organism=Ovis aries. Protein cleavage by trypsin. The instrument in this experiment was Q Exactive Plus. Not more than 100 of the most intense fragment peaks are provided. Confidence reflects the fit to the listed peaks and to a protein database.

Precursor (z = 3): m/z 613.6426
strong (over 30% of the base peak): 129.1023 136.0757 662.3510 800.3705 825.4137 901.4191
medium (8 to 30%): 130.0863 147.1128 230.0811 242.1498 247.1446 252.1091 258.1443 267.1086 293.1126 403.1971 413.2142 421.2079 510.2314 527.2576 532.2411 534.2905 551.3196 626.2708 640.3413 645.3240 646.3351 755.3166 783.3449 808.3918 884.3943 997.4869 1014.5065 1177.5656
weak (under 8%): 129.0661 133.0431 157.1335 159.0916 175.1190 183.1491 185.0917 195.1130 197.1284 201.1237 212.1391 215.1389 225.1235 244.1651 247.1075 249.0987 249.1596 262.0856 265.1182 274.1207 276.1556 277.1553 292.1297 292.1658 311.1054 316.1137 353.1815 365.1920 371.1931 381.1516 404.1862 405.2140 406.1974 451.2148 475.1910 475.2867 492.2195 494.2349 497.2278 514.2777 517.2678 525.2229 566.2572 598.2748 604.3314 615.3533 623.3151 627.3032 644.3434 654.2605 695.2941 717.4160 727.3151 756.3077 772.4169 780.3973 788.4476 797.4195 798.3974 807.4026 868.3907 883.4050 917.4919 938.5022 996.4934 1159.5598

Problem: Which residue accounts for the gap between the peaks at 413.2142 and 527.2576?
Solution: A gap of 114.0434 fits asparagine (N), residue mass 114.0429.

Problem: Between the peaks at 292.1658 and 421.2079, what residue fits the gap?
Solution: That is a gap of 129.0421, so it matches glutamate (E) (residue mass 129.0426).

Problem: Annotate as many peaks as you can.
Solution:
129.1023,y1-H2O
130.0863,y1-NH3
133.0431,immonium C(cam)
136.0757,immonium Y
147.1128,y1
197.1284,internal LT-H2O
215.1389,internal LT
242.1498,internal LQ
249.0987,internal HE-H2O
249.1596,internal YL-CO
252.1091,internal NH
258.1443,y2-H2O
262.0856,internal TC(+57.02)
265.1182,internal YE-CO
267.1086,internal HE
274.1207,internal C(+57.02)L
276.1556,y2
277.1553,internal YL
292.1297,internal QY
292.1658,b2
293.1126,internal YE
353.1815,internal ELQ-H2O
365.1920,internal LNH
371.1931,internal ELQ
381.1516,internal NHE
403.1971,b3-H2O
404.1862,b3-NH3
405.2140,internal LQY
406.1974,internal YEL
413.2142,y3
421.2079,b3
451.2148,y7^2
494.2349,internal LNHE
510.2314,y4-NH3
517.2678,b4-NH3
525.2229,internal C(+57.02)LNH
527.2576,y4
534.2905,b4
623.3151,y5-NH3
640.3413,y5
644.3434,b5-H2O
645.3240,b5-NH3
662.3510,b5
783.3449,y6-NH3
797.4195,a6
800.3705,y6
807.4026,b6-H2O
808.3918,b6-NH3
825.4137,b6
883.4050,y7-H2O
884.3943,y7-NH3
901.4191,y7
938.5022,b7
996.4934,y8-H2O
1014.5065,y8
1159.5598,y9-H2O
1177.5656,y9

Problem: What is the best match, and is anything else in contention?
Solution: KYELQYLTC(+57.02)LNHEK (confident)